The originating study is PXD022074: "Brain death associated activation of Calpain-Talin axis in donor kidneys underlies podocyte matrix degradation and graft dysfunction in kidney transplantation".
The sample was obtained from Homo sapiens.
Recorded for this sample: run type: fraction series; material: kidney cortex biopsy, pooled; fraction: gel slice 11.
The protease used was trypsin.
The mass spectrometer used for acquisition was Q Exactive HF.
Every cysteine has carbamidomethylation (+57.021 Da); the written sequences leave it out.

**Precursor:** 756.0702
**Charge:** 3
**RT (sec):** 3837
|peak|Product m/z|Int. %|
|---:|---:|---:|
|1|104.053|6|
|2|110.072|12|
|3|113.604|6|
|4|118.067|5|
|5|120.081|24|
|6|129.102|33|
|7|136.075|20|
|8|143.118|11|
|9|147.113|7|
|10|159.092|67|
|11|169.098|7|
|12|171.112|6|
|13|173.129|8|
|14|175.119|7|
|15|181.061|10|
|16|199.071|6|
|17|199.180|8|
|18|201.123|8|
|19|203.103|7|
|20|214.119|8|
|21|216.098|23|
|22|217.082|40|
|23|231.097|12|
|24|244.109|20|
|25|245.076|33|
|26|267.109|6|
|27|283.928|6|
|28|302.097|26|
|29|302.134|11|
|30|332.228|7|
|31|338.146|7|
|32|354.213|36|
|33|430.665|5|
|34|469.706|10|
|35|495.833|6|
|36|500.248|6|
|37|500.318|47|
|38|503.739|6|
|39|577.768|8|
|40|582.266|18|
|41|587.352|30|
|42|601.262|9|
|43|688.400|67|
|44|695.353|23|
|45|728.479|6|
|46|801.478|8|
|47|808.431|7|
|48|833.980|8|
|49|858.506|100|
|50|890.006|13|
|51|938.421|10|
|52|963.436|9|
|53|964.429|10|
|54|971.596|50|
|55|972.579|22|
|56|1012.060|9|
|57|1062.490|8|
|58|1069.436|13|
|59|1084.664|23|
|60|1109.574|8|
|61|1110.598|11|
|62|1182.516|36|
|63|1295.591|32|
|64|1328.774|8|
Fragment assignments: y1 (147.113), y3 (332.228), y5 (500.318), y6 (587.352), y7 (688.400), y8 (801.478), y9 (858.506), y10 (971.596), y11 (1084.664), y13 (1328.774), y17^2 (890.006), b2 (245.076), b3 (302.097), b5 (601.262), b8^2 (469.706), b9 (1069.436), b10 (1182.516), b11 (1295.591), y1-H2O (129.102), a2 (217.082), internal LG-CO (143.118), internal PA (169.098), internal LG (171.112), internal GW (244.109), internal EH (267.109), internal AEH (338.146), internal PAGK (354.213), internal WLAE (500.248), immonium M (104.053), immonium H (110.072), immonium W (159.092)
Sequences that fit:
1. DEGWLAEHMLILGITSPAGKK - very high
Mods: none
Elemental formula: C102H164N26O30S
Monoisotopic mass: 2265.1827 Da
Error: +2.7 ppm
Share of listed intensity explained: 69%
Backbone bonds with an ion: 15 of 20
From protein: Phosphoenolpyruvate carboxykinase [GTP], mitochondrial (PCK2, Q16822)
Location: 275-295
Protein's organism: Homo sapiens
Precursor neutral mass: 2265.189 Da
Residues whose order the peaks leave open: D1-E2, A6-H8, P17-A18, G19-K20